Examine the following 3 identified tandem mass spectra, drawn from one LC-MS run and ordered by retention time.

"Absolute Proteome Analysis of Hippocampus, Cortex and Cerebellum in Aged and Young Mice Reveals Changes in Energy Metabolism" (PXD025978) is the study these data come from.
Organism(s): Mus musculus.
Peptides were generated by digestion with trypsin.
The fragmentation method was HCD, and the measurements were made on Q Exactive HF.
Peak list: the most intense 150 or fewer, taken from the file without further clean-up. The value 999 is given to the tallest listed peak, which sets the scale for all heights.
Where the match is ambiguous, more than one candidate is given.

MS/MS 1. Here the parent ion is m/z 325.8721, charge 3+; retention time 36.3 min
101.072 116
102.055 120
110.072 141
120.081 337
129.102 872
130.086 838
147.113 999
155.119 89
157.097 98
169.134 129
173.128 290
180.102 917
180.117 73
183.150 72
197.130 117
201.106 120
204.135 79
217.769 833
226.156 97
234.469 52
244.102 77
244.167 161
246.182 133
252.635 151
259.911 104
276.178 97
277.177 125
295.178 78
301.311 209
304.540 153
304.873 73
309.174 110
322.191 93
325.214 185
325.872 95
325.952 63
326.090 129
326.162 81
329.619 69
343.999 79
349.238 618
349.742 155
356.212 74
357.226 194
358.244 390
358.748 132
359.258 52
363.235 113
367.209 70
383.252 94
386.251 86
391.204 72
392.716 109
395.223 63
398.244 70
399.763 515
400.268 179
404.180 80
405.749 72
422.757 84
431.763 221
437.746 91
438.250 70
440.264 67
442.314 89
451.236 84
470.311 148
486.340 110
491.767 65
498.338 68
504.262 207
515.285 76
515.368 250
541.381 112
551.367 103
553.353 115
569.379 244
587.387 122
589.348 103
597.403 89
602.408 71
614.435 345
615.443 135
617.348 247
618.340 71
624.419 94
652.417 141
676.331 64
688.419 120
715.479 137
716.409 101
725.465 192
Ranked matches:
1) LM[+15.9949]TVRIVK, probability 99%
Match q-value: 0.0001
Neutral mass: 974.594 Da
Peak annotations:
147.113 → y(1)
246.182 → y(2)
515.368 → y(4)
614.435 → y(5)
715.479 → y(6)
358.244 → y(6)++
431.763 → y(7)++
617.348 → b(5)
309.174 → b(5)++
129.102 → y(1)-H2O
130.086 → y(1)-NH3
498.338 → y(4)-NH3
597.403 → y(5)-NH3
349.238 → y(6)-H2O++
399.763 → y(7)-CH4SO++
422.757 → y(7)-H2O++
197.130 → b(2)-CH4SO
589.348 → a(5)
304.540 → precursor-CH4SO+++
325.872 → precursor+++
357.226 → internal-TVR
470.311 → internal-TVRI
504.262 → internal-M[+15.9949]TVR
304.873 → precursor-CH4SO+++ isotope
349.742 → y(6)-H2O++ isotope
358.748 → y(6)++ isotope
400.268 → y(7)-CH4SO++ isotope
615.443 → y(5) isotope

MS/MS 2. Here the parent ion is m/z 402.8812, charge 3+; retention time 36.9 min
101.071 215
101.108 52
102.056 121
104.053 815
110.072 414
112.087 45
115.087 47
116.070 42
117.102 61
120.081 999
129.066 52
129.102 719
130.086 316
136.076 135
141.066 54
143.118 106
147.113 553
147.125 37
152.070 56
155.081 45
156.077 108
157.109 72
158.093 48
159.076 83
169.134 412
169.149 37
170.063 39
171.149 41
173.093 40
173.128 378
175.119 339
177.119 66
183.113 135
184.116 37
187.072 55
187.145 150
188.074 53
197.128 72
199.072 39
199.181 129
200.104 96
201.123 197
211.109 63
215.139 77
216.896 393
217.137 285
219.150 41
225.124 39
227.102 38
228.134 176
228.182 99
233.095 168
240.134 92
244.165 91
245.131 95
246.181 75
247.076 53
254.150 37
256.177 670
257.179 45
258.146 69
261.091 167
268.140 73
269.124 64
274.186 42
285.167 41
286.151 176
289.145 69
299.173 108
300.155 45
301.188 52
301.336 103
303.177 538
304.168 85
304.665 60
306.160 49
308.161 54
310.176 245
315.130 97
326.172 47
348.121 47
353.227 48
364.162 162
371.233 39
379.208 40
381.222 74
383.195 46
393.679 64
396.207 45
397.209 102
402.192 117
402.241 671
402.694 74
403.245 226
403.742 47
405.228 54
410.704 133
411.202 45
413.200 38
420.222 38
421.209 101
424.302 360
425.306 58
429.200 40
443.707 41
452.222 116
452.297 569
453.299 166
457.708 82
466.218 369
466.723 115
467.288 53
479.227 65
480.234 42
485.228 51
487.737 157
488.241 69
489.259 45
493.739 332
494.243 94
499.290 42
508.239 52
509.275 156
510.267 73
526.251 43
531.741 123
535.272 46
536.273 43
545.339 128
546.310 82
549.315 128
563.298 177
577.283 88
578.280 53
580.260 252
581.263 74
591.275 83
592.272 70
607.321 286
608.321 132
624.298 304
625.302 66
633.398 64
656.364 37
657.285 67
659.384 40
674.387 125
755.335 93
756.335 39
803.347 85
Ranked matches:
1) RVPVMDAQYK, probability 99%
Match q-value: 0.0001
Neutral mass: 1205.622 Da
Peak annotations:
147.113 → y(1)
310.176 → y(2)
509.275 → y(4)
624.298 → y(5)
755.335 → y(6)
256.177 → b(2)
353.227 → b(3)
177.119 → b(3)++
452.297 → b(4)
129.102 → y(1)-H2O
130.086 → y(1)-NH3
420.222 → y(3)-H2O
421.209 → y(3)-NH3
211.109 → y(3)-NH3++
120.081 → b(2)-NH3++
228.182 → a(2)
424.302 → a(4)
397.209 → precursor-NH3+++
315.130 → internal-DAQ
101.071 → Imm-Q
101.108 → Imm-K
104.053 → Imm-M
112.087 → Imm-R-NH3
136.076 → Imm-Y
257.179 → b(2) isotope
425.306 → a(4) isotope
453.299 → b(4) isotope
625.302 → y(5) isotope
756.335 → y(6) isotope

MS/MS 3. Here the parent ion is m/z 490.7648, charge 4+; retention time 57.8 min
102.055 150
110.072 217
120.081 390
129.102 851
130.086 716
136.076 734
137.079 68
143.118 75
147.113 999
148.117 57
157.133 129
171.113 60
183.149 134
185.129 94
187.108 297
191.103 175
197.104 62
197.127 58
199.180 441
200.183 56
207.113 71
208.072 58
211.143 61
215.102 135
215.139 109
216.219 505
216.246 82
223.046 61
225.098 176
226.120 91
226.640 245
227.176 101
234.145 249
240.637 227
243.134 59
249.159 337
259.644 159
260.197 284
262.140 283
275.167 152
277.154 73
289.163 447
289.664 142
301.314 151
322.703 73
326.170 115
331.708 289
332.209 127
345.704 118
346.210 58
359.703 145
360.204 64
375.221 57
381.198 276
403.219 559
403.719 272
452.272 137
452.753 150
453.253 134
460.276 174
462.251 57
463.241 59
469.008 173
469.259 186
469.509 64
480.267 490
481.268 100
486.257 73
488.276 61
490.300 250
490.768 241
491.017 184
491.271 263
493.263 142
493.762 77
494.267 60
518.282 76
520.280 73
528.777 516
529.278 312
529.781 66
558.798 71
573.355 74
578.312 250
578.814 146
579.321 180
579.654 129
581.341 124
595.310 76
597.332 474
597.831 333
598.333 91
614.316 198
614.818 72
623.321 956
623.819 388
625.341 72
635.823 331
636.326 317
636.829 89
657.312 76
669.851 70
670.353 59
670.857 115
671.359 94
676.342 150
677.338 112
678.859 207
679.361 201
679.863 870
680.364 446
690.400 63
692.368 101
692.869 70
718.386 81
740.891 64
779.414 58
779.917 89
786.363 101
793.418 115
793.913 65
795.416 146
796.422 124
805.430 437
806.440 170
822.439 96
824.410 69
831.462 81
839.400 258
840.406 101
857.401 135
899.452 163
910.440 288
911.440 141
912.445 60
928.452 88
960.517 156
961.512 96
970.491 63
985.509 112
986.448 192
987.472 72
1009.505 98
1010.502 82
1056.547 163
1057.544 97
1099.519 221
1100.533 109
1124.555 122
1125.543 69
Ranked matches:
1) SHRVPLDVAYARGYLDK, probability 99%
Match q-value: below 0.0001
Neutral mass: 1959.030 Da
Peak annotations:
147.113 → y(1)
262.140 → y(2)
375.221 → y(3)
595.310 → y(5)
822.439 → y(7)
985.509 → y(8)
493.263 → y(8)++
1056.547 → y(9)
528.777 → y(9)++
578.312 → y(10)++
635.823 → y(11)++
692.368 → y(12)++
740.891 → y(13)++
469.008 → y(16)++++
225.098 → b(2)
381.198 → b(3)
191.103 → b(3)++
480.267 → b(4)
240.637 → b(4)++
289.163 → b(5)++
690.400 → b(6)
345.704 → b(6)++
805.430 → b(7)
403.219 → b(7)++
452.753 → b(8)++
488.276 → b(9)++
793.418 → b(14)++
129.102 → y(1)-H2O
130.086 → y(1)-NH3
520.280 → y(4)-H2O
462.251 → b(4)-H2O
463.241 → b(4)-NH3
197.104 → a(2)
452.272 → a(4)
486.257 → precursor-H2O++++
490.768 → precursor++++
326.170 → internal-PLD
110.072 → Imm-H
136.076 → Imm-Y
137.079 → Imm-Y isotope
148.117 → y(1) isotope
289.664 → b(5)++ isotope
403.719 → b(7)++ isotope
453.253 → b(8)++ isotope
469.259 → y(16)++++ isotope
469.509 → y(16)++++ 2nd isotope
481.268 → b(4) isotope
491.017 → precursor++++ isotope
491.271 → precursor++++ 2nd isotope
493.762 → y(8)++ isotope
494.267 → y(8)++ 2nd isotope
529.278 → y(9)++ isotope
529.781 → y(9)++ 2nd isotope
578.814 → y(10)++ isotope
636.326 → y(11)++ isotope
636.829 → y(11)++ 2nd isotope
692.869 → y(12)++ isotope
793.913 → b(14)++ isotope
806.440 → b(7) isotope
1057.544 → y(9) isotope